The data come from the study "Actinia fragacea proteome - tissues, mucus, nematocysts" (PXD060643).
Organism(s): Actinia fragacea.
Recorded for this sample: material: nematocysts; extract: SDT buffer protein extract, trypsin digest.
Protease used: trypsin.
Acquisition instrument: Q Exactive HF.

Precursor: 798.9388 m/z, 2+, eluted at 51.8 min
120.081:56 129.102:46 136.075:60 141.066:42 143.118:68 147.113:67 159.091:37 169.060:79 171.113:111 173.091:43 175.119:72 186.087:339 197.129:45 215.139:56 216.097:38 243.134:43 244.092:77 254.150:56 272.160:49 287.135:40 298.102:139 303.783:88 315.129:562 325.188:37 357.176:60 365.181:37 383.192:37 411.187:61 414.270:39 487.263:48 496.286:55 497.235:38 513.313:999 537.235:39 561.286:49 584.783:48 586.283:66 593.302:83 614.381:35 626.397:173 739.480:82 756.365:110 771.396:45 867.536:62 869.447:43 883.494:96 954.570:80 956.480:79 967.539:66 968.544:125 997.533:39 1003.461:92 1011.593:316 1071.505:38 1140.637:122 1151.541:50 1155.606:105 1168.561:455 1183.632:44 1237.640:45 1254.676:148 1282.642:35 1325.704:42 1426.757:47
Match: AVTANEGSQLIPQIR
Probability: 99%
Modified residues: none
Elemental formula: C68H117N21O23
Calculated mass: 1595.8631 Da
Share of listed intensity explained: 58%
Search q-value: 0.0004
Neutral mass: 1595.863 Da
Cleavage: one end was not made by the enzyme
Fragment ions:
y1 175.119
y4 513.313
y5 626.397
y6 739.480
y7 867.536
y8 954.570
y9 1011.593
y10 1140.637
y11 1254.676
y12 1325.704
y13 1426.757
b2 171.113
b3 272.160
b6 586.283
y4-NH3 496.286
y11-NH3 1237.640
b3-H2O 254.150
b4-H2O 325.188
a2 143.118
int. TA 173.091
int. AN 186.087
int. SQ 216.097
int. NE 244.092
int. TAN 287.135
int. ANE 315.129